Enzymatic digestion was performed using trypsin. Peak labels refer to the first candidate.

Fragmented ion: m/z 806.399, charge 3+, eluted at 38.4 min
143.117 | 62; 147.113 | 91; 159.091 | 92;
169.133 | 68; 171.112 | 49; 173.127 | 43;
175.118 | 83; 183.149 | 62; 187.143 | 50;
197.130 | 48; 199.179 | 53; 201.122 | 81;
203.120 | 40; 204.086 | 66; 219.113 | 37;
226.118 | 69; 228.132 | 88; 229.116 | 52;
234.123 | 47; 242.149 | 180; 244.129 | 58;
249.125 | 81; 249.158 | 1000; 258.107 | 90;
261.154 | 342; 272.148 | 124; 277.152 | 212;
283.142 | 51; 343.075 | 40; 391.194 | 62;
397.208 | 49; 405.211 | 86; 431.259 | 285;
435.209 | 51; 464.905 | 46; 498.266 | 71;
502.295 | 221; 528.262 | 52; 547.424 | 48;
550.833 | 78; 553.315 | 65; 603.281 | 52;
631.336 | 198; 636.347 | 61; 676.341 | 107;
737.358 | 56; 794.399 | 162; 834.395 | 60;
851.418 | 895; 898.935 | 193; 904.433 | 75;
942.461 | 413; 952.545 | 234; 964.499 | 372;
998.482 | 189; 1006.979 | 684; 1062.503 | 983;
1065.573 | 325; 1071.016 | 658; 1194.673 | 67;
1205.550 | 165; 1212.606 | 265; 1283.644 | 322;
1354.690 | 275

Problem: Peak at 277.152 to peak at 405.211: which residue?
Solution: The gap amounts to 128.059; the matching residue is glutamine (Q) at residue mass 128.059.

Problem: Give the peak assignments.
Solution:
y_1 +K	147.113
y_2 +N	261.154
y_4 +GI	431.259
y_5 +A	502.295
y_6 +E	631.336
y_7 +Y	794.399
y_8 +G	851.418
y_9 +L	964.499
y_11 +FT	1212.606
y_12 +A	1283.644
y_13 +A	1354.690
y_18(2+)	942.461
y_19(2+) +E	1006.979
y_20(2+) +Q	1071.016
b_2 +YL	277.152
b_3 +Q	405.211
b_11	1205.550
b_11(2+)	603.281
y_2-17	244.129
y_8-17	834.395
y_20-17(2+)	1062.503
a_2	249.158
int. LG-28	143.117
int. LG	171.112
int. AF	219.113
int. IN	228.132
int. LQ	242.149
int. QE	258.107
int. AAFT	391.194

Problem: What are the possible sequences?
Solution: YLQESGFTHAAFTLGYEAGINK
Match confidence: almost certain

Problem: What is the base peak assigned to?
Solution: m/z 249.158 is assigned as a_2, that is, the first 2 residues (YL), charge 1+, minus CO.

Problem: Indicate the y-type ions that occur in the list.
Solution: y1, y2, y4, y5, y6, y7, y8, y9, y11, y12, y13, y18, y19 and y20.

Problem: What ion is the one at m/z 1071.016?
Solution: The peak at m/z 1071.016 comes from y_20(2+), that is, the last 20 residues (QESGFTHAAFTLGYEAGINK), charge 2+.

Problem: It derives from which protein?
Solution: WD40 repeat-containing protein HOS15 (HOS15, Q9FN19), residues 16 to 37 (other genes whose proteins hold it: 1).